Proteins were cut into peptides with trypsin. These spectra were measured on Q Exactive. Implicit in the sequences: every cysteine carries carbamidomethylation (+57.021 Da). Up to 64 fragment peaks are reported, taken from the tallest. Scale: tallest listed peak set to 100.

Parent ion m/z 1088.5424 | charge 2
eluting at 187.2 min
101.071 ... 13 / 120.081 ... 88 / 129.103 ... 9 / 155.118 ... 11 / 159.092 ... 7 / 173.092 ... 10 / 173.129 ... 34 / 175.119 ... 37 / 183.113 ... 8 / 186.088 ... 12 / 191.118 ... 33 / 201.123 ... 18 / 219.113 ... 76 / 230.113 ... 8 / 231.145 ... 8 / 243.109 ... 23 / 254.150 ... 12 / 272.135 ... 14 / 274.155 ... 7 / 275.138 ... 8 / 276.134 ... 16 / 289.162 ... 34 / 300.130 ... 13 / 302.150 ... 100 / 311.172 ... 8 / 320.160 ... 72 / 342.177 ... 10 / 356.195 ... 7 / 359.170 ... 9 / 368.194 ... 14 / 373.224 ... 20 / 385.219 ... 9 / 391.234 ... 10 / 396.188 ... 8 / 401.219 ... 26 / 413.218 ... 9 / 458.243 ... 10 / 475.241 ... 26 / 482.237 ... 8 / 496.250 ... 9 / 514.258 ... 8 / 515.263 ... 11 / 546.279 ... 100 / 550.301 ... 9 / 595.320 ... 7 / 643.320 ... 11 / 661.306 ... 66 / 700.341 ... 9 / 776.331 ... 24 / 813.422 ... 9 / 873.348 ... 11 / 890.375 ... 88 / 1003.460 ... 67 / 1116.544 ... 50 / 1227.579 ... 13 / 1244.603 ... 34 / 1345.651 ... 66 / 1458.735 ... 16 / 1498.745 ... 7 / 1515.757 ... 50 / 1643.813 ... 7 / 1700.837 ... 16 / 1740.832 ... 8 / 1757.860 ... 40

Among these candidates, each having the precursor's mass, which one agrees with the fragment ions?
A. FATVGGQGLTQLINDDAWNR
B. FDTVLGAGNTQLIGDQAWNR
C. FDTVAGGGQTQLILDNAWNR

Candidate A. Matched b and y fragment ions: 17 for A, 4 for B and 4 for C.

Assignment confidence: 0.99
Peak identities: 101.071 = imm Q | 120.081 = imm F | 159.092 = imm W | 173.092 = internal AT | 173.129 = internal TV-CO | 175.119 = y1 | 183.113 = internal TV-H2O | 186.088 = internal GQ | 191.118 = a2 | 201.123 = internal TV | 219.113 = b2 | 230.113 = internal TQ | 243.109 = internal GGQ | 272.135 = y2-NH3 | 289.162 = y2 | 300.130 = internal GGQG | 302.150 = b3-H2O | 320.160 = b3 | 342.177 = internal VGGQ | 356.195 = internal GQGL | 401.219 = b4-H2O | 458.243 = b5-H2O | 475.241 = y3 | 515.263 = b6-H2O | 546.279 = y4 | 643.320 = b7-H2O | 661.306 = y5 | 700.341 = b8-H2O | 776.331 = y6 | 813.422 = b9-H2O | 873.348 = y7-NH3 | 890.375 = y7 | 1003.460 = y8 | 1116.544 = y9 | 1227.579 = y10-NH3 | 1244.603 = y10 | 1345.651 = y11 | 1458.735 = y12 | 1498.745 = b15-NH3 | 1643.813 = y14 | 1700.837 = y15 | 1740.832 = y16-NH3 | 1757.860 = y16